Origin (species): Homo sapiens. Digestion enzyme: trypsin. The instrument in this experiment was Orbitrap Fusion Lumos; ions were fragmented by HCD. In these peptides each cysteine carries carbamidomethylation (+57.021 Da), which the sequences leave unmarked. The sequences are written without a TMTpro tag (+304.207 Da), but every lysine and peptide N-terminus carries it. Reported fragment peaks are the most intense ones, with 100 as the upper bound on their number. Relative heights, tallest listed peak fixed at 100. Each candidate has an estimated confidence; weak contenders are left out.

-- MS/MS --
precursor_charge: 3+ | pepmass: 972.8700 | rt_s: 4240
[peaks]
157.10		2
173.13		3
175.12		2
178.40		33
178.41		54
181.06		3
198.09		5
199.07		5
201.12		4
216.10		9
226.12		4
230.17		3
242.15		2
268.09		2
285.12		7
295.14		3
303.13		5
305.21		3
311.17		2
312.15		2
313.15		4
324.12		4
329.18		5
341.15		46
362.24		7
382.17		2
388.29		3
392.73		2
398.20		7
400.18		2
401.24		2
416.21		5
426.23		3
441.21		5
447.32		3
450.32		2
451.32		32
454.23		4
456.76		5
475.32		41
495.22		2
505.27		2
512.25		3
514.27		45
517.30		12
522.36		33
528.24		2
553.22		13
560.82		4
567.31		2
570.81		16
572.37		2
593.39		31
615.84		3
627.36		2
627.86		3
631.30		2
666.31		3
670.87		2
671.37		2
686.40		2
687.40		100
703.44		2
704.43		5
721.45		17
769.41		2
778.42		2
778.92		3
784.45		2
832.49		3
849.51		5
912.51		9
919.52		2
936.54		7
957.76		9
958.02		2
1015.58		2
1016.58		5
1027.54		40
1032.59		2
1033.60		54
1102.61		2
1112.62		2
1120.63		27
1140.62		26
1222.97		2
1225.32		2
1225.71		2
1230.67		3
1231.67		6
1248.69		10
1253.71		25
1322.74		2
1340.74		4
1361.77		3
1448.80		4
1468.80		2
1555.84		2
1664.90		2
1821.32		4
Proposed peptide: GLPDPQDIISQSLQSPSQQAAK, probability 99%
Chemical formula: C114[13C]14H212N30[15N]4O42
Calculated monoisotopic mass: 2915.5849 Da
Precursor error: +1.1 ppm
Backbone bonds with an ion: 21 of 21
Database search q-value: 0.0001
Observed mass: 2915.588 Da
Annotation:
173.13,int(IS-CO)
198.09,int(SQ-H2O)
201.12,int(IS)
216.10,int(SQ)
226.12,int(PQ)
242.15,int(LQ)
285.12,int(SQS-H2O)
295.14,int(QSP-H2O)
303.13,int(SQS)
305.21,tag ion
311.17,int(ISQ-H2O)
313.15,int(QSP)
329.18,int(ISQ)
341.15,int(DPQ)
362.24,b1
400.18,int(QSPS)
416.21,int(ISQS)
426.23,int(LQSP)
441.21,int(PSQQ)
447.32,a2
451.32,y1
454.23,int(PQDI)
475.32,b2
512.25,int(PSQQA)
517.30,y7^2
522.36,y2
553.22,int(PDPQD)
560.82,y8^2
567.31,int(PQDII)
572.37,b3
593.39,y3
615.84,y9-H2O^2
666.31,int(PDPQDI)
687.40,b4
703.44,y4-H2O
704.43,y4-NH3
721.45,y4
784.45,b5
832.49,y5-NH3
849.51,y5
912.51,b6
919.52,y6-NH3
936.54,y6
1015.58,y7-H2O
1016.58,y7-NH3
1027.54,b7
1033.60,y7
1102.61,y8-H2O
1112.62,a8
1120.63,y8
1140.62,b8
1225.71,a9
1230.67,y9-H2O
1231.67,y9-NH3
1248.69,y9
1253.71,b9
1322.74,b10-H2O
1340.74,b10
1361.77,y10
1448.80,y11
1468.80,b11
1555.84,b12